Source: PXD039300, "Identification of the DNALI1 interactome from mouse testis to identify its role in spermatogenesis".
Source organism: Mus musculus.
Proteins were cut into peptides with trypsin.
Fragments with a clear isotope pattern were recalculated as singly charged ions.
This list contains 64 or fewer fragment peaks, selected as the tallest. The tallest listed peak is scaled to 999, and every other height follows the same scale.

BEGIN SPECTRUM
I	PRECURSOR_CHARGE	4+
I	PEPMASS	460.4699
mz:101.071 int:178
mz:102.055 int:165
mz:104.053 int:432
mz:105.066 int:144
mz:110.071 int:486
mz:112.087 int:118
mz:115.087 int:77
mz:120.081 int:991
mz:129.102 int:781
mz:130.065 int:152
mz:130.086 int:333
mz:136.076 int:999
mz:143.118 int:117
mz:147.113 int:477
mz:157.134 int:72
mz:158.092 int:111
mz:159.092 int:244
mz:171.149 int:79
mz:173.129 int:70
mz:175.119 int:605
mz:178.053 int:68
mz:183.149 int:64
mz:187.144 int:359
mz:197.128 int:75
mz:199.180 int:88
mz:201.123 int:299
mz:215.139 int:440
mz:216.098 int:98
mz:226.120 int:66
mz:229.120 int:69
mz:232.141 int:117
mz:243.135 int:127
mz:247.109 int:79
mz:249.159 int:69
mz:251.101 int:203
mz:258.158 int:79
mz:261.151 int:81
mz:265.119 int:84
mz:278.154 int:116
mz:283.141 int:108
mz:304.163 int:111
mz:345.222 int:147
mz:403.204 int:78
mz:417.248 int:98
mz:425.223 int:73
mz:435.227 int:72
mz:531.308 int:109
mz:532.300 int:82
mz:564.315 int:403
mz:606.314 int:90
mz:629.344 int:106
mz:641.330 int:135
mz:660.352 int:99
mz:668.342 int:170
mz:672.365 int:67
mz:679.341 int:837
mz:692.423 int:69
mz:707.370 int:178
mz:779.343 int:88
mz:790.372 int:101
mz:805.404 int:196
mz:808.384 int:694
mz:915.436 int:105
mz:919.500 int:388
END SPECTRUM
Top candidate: MKGETMDLQHGSVFMK
Confidence: 90%
Precursor error: -1.1 ppm; Explained intensity: 33%; Source protein: L-lactate dehydrogenase (Ldhal6b, Q8BVP2); Taxon: Mus musculus; Observed mass: 1837.850 Da; Order taken from the database: M1-K2, G3-Q9, G11-V13
Explained peaks:
147.113	y1
278.154	y2
425.223	y3
668.342	y6
805.404	y7
403.204	y7 2+
790.372	y14 2+
129.102	y1-H2O
130.086	y1-NH3
101.071	immonium Q
102.055	immonium E
104.053	immonium M
110.071	immonium H
120.081	immonium F